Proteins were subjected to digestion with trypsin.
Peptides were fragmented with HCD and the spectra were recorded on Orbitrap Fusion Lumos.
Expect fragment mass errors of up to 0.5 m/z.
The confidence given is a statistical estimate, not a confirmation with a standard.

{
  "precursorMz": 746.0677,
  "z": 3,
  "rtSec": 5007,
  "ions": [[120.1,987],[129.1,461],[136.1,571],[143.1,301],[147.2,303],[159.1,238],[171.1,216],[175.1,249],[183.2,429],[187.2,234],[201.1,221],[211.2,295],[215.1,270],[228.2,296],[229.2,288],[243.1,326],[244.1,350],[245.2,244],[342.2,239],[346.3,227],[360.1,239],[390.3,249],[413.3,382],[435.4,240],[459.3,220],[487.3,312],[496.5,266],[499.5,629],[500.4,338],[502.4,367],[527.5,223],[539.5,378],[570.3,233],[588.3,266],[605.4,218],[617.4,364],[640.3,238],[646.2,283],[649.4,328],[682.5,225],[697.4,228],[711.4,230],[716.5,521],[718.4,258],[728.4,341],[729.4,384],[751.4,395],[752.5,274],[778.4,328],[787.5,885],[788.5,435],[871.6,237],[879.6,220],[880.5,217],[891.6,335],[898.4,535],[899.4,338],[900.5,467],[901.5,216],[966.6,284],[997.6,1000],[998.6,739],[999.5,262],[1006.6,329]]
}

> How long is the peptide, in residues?
Its length is 20 residues.

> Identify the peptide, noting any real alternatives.
TPFIEYFVGANPLAVDLLEK, probability 0.99

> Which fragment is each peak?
[(120.1, "Imm-F"), (129.1, "y1-H2O"), (136.1, "Imm-Y"), (147.2, "y1"), (171.1, "a2"), (346.3, "b3"), (459.3, "b4"), (499.5, "y9++ or b8++"), (502.4, "y4"), (570.3, "b5-H2O"), (588.3, "b5"), (617.4, "y5"), (716.5, "y6"), (751.4, "b6"), (787.5, "y7"), (788.5, "y7 isotope"), (898.4, "b7"), (899.4, "b7 isotope"), (900.5, "y8"), (901.5, "y8 isotope"), (997.6, "y9"), (998.6, "y9 isotope")]